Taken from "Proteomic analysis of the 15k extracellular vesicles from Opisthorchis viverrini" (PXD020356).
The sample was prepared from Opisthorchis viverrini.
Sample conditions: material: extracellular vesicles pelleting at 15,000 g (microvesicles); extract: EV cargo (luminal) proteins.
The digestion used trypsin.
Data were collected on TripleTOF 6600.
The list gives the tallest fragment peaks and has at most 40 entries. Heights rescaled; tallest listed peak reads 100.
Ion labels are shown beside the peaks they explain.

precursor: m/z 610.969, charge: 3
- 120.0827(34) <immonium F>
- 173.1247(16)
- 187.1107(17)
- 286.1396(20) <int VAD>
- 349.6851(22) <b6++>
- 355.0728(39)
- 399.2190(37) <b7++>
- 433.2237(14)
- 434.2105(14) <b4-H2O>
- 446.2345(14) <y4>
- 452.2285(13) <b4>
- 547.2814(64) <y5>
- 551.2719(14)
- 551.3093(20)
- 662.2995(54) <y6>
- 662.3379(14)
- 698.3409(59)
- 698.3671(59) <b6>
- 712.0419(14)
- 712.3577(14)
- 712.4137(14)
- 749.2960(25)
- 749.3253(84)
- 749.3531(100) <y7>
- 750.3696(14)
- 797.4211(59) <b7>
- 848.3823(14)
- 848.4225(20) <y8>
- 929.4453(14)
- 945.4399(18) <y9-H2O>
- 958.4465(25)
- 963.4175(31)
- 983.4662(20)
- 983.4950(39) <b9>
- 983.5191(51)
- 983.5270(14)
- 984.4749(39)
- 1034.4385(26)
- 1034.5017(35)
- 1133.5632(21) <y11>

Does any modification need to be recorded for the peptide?
Negative.

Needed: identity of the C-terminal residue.
Arginine (R)

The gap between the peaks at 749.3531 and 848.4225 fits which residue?
The peaks are 99.0694 apart, matching valine (V) with residue mass 99.0684.

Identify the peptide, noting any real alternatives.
{"HNSLVFVADVSDTSPSR": 0.99}

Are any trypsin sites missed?
None were missed.

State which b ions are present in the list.
b4, b6, b7 and b9.

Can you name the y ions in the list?
y4, y5, y6, y7, y8 and y11.